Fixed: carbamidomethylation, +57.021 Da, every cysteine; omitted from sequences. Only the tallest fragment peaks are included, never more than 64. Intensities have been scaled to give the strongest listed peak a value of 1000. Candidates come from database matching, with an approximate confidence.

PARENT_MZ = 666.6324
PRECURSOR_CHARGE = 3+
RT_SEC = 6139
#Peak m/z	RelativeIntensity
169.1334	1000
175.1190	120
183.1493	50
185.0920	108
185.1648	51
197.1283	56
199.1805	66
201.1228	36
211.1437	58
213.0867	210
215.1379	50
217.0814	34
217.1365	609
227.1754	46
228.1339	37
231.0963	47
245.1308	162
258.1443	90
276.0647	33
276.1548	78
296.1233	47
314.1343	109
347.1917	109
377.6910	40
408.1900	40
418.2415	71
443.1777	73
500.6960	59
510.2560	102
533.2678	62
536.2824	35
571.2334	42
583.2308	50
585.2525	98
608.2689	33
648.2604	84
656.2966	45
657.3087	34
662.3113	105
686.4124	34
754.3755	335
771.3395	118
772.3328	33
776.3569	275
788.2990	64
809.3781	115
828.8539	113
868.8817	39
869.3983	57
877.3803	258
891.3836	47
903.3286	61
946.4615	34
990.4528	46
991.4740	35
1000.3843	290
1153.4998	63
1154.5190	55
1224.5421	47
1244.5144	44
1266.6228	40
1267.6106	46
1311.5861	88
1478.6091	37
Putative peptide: LMPDTESAYVDPFYAEK with a sodium ion in place of a proton (+21.982 Da); the site is not settled
How sure: very likely, 90%
Protein match: Glutamine synthetase (glnA, Q5LR37)
Protein positions: 68-84
Species: Ruegeria pomeroyi
Measured neutral mass: 1996.875 Da
Peak labels: 276.1548 (y2) | 347.1917 (y3) | 510.2560 (y4) | 754.3755 (y6) | 377.6910 (y6^2) | 891.3836 (y7) | 990.4528 (y8) | 1224.5421 (y10) | 1311.5861 (y11) | 656.2966 (y11^2) | 771.3395 (y13^2) | 828.8539 (y14^2) | 877.3803 (y15^2) | 585.2525 (y15^3) | 245.1308 (b2) | 1244.5144 (b11) | 258.1443 (y2-18) | 217.1365 (a2) | 296.1233 (PDT-18 internal) | 314.1343 (PDT internal) | 408.1900 (PFY internal) | 443.1777 (PDTE internal) | 608.2689 (PFYAE internal)

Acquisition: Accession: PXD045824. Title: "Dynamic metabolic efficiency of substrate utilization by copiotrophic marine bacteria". The study's record names Alteromonas macleodii and Ruegeria pomeroyi DSS-3. The sample: strain: DSS-3; material: cells; medium: glucose + acetate. Cleavage enzyme: trypsin. For these measurements the instrument was Orbitrap Fusion.